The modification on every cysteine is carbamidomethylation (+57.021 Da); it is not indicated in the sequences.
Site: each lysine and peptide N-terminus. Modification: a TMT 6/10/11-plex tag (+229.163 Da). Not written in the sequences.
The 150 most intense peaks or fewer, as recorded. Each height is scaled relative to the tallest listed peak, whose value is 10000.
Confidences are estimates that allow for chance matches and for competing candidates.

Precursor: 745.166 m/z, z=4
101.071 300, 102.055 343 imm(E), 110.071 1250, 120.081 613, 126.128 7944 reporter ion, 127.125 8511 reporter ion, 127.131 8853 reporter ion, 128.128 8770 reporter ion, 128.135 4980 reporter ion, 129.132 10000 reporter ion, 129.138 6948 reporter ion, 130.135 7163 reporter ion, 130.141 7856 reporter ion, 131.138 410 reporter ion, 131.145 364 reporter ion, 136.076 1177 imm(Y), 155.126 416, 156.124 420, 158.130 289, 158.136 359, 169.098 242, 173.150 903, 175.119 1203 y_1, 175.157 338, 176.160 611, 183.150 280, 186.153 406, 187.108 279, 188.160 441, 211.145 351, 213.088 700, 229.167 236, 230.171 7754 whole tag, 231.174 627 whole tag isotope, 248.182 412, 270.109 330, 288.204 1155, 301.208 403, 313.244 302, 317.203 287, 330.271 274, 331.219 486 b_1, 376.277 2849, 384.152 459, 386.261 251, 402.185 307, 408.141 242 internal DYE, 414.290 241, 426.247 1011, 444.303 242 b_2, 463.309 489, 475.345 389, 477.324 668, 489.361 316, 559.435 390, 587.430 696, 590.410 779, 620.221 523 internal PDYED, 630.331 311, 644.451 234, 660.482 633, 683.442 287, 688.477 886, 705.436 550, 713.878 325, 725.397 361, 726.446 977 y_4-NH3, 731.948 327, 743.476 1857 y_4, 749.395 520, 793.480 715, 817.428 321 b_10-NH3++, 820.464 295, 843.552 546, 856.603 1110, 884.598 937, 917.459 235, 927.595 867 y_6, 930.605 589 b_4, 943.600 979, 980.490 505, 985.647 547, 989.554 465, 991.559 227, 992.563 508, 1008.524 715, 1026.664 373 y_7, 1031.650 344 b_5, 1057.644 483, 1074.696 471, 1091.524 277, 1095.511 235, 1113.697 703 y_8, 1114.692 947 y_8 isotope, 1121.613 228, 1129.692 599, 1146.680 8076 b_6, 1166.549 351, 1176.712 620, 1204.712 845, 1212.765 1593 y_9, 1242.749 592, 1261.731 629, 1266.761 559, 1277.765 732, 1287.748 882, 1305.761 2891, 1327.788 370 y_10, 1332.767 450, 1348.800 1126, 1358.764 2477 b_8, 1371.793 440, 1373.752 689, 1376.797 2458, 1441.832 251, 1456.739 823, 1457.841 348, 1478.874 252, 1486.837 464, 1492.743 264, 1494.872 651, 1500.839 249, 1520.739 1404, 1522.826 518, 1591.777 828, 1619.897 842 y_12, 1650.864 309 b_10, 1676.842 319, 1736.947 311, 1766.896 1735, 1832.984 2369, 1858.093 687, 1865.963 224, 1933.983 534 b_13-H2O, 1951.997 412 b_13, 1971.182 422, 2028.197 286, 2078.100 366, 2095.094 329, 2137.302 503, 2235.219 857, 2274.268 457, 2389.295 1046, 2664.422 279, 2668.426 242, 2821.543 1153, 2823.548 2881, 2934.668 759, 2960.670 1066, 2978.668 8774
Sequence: TIKETDPDYEDVSVALPNKR
Conf.: secure
Molecular formula: C123[13C]12H220N29[15N]3O42
Theoretical neutral mass: 2976.6377 Da
Explained intensity: 57%
Bond coverage: 13 of 19
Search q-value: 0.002
Order taken from the database: K3-E4, P7-D8, Y9-E10, A15-L16, P17-K19

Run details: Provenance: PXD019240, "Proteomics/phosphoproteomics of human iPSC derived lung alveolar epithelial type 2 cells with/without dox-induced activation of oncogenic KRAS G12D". Sampled organism(s): Homo sapiens. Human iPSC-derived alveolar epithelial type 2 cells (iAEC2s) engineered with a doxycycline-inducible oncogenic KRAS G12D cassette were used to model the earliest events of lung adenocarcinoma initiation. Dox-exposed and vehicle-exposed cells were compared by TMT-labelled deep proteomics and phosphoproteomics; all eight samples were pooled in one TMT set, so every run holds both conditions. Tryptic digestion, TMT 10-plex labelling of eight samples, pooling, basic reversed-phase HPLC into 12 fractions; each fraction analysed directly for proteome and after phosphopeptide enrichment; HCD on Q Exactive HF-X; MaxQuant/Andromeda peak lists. Sample conditions: strain: iPSC line with NKX2-1 GFP and SFTPC tdTomato reporters; material: iPSC-derived alveolar epithelial type 2 cells; genotype: doxycycline-inducible KRAS G12D in AAVS1; extract: whole proteome; tmt mix: doxycycline vs vehicle. Cleaved with trypsin. Spectra were acquired on Q Exactive HF-X. The peak lists were processed by MaxQuant, which moves fragments of known charge to their 1+ m/z.